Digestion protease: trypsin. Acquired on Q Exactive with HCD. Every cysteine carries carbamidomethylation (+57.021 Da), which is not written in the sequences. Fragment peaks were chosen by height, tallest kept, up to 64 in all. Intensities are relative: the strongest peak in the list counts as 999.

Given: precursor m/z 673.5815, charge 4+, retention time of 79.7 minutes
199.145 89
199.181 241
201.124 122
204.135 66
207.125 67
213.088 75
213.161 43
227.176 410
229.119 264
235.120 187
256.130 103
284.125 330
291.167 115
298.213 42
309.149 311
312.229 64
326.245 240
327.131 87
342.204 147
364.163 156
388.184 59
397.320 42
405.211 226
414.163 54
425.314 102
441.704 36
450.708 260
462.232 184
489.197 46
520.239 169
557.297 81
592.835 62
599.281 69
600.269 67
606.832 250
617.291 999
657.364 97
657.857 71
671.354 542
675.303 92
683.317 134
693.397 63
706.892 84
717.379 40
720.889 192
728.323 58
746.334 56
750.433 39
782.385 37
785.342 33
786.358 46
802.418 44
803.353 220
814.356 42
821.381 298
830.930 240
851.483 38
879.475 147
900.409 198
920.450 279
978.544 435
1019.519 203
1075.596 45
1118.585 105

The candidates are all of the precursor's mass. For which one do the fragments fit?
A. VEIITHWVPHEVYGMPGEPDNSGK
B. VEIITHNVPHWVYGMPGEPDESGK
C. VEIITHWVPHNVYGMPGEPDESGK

Candidate A: VEIITHWVPHEVYGMPGEPDNSGK. b and y ions that find a matching peak: 21 for A, 6 for B and 10 for C.

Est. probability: 0.99
Assignments:
204.135 y2
291.167 y3
405.211 y4
520.239 y5
617.291 y6
309.149 y6^2
746.334 y7
803.353 y8
900.409 y9
450.708 y9^2
229.119 b2
342.204 b3
693.397 b6
879.475 b7
978.544 b8
1075.596 b9
606.832 b10^2
671.354 b11^2
720.889 b12^2
802.418 b13^2
830.930 b14^2
388.184 y4-NH3
599.281 y6-H2O
600.269 y6-NH3
728.323 y7-H2O
785.342 y8-H2O
441.704 y9-H2O^2
201.124 a2
851.483 a7
199.181 internal-II-CO
207.125 internal-PH-CO
213.088 internal-PD
227.176 internal-II
235.120 internal-PH
284.125 internal-PGE
327.131 internal-PDN
364.163 internal-PHE
414.163 internal-PDNS
683.317 internal-PHEVYG